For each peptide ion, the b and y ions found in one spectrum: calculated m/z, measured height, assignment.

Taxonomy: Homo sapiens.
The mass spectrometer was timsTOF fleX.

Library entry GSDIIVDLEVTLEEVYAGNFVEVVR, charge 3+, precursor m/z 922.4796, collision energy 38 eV
373.2558(79) = y3
486.2558(100) = b5
502.2984(51) = y4
585.3243(76) = b6
601.3668(48) = y5
700.3512(74) = b7
748.4352(87) = y6
813.4352(45) = b8
862.4781(56) = y7
919.4996(39) = y8
990.5367(50) = y9
1140.5916(12) = y20++
1153.6000(54) = y10
1252.6685(23) = y11
1384.7206(37) = b13
1513.7632(11) = b14

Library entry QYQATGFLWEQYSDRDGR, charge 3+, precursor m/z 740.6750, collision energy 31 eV
353.1674(66) = y6++
420.1878(37) = b3
498.7283(61) = y8++
563.2496(75) = y9++
656.2892(54) = y10++
705.3275(7) = y6
712.8313(82) = y11++
786.3655(16) = y12++
796.3624(40) = b7
814.8762(54) = y13++
865.4001(46) = y14++
900.9186(100) = y15++
964.9479(40) = y16++
994.9423(35) = b16++
1046.4796(34) = y17++

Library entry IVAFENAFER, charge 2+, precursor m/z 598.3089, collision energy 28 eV
284.1969(45) = b3
451.2299(20) = y3
522.2671(45) = y4
636.3100(87) = y5
674.3508(18) = b6
765.3526(61) = y6
912.4210(54) = y7
983.4581(100) = y8
1021.4989(27) = b9
1082.5265(7) = y9

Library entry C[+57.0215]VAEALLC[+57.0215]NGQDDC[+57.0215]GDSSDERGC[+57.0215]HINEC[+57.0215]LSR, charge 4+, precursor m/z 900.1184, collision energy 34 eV
531.2231(71) = b5
644.3073(31) = b6
757.3913(31) = b7
996.4183(95) = y17++
1133.9471(69) = y19++
1255.4899(100) = y21++

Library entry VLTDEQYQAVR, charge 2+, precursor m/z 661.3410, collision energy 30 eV
345.2245(64) = y3
473.2831(80) = y4
636.3464(100) = y5
686.3356(54) = b6
764.4050(99) = y6
849.3989(80) = b7
893.4476(51) = y7
977.4575(49) = b8
1008.4745(79) = y8
1048.4946(12) = b9
1109.5222(64) = y9
1147.5630(12) = b10
1222.6062(72) = y10

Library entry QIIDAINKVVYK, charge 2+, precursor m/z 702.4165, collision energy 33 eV
242.1499(67) = b2
355.2340(44) = b3
409.2445(100) = y3
508.3130(36) = y4
541.2980(48) = b5
636.4079(61) = y5
654.3821(43) = b6
750.4509(56) = y6
863.5349(43) = y7
896.5200(29) = b8
934.5720(84) = y8
995.5884(60) = b9
1049.5990(65) = y9
1094.6569(12) = b10
1162.6830(60) = y10

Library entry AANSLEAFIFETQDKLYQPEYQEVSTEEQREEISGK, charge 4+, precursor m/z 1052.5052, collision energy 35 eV
457.2405(15) = b5
586.2831(100) = b6
657.3203(19) = b7
804.3887(58) = b8
889.9516(34) = b16++
917.4727(7) = b9
971.4833(27) = b17++
1035.5126(60) = b18++
1064.5411(44) = b10
1069.4978(17) = y18++
1133.5271(65) = y19++
1193.5837(22) = b11
1215.0588(33) = y20++